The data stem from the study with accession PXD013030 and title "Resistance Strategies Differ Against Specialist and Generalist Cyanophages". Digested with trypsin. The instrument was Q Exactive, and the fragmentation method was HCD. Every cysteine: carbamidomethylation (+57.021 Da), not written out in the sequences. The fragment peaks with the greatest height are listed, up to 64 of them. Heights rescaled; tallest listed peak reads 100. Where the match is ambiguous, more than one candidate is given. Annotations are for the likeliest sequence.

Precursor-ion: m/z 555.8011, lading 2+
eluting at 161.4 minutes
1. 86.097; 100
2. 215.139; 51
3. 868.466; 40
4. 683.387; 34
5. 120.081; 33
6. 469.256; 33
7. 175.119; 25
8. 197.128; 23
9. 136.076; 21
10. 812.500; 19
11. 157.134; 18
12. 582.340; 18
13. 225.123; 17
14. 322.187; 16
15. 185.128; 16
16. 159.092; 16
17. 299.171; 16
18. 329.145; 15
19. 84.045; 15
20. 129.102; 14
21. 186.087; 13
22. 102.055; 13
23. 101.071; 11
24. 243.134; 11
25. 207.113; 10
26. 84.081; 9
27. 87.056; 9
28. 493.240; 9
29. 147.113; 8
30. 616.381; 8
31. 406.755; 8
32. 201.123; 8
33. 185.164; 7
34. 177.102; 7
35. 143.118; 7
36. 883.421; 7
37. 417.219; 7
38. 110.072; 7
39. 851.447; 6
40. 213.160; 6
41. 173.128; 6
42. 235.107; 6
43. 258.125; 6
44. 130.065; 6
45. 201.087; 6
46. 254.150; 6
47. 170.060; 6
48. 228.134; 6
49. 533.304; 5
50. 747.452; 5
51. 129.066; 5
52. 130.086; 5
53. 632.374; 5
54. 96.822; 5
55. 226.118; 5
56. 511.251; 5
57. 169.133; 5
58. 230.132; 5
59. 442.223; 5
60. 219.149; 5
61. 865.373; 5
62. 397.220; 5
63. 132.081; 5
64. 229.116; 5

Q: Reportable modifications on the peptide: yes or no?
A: Modifications to report: none.

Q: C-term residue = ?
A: R, arginine.

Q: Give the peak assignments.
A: y1 +R 175.119 | y2 +F 322.187 | y3 +F 469.256 | y4 +L 582.340 | y5 +T 683.387 | y7 +GQ 868.466 | b2 +EL 243.134 | y6-H2O++ 397.220 | y7-NH3 851.447 | b2-H2O 225.123 | b5-H2O 511.251 | a1 102.055 | a2 215.139 | internal-GQ 186.087 | internal-LGQ 299.171 | imm(E-H2O) 84.045 | imm(L/I) 86.097 | imm(Q) 101.071 | imm(F) 120.081

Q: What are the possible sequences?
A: ELGQTLFFR
Reliability: firm, 99%

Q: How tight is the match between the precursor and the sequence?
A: The theoretical value, m/z 555.8007, yields a relative error of +0.6 ppm.